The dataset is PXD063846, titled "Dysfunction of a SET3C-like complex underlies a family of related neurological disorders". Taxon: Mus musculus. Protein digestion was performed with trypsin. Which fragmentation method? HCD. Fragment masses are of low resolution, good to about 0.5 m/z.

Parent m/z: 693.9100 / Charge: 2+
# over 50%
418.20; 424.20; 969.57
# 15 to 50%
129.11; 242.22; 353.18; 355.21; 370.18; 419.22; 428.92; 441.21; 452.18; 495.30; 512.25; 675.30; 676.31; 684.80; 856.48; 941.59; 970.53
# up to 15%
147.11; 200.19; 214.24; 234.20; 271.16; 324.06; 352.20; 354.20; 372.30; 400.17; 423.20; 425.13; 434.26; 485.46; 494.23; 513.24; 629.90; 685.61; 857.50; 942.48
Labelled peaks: 147.11: y1, 234.20: y2, 418.20: y4, 355.21: b3, 452.18: b4, 372.30: b7(2+), 856.48: b8, 428.92: b8(2+), 969.57: b9, 485.46: b9(2+), 129.11: y1-H2O, 400.17: y4-H2O, 434.26: b4-H2O, 424.20: a4, 941.59: a9, 684.80: parent-H2O(2+), 419.22: y4 iso1, 857.50: b8 iso1, 970.53: b9 iso1
ID: PTRPPPPLIPSSK
P(correct): 99%
Mods: none
Elemental formula: C64H107N17O17
Precursor error: +1.7 ppm
Explained intensity: 53%
Backbone bonds with an ion: 7 of 12
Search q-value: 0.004
Organism: Mus musculus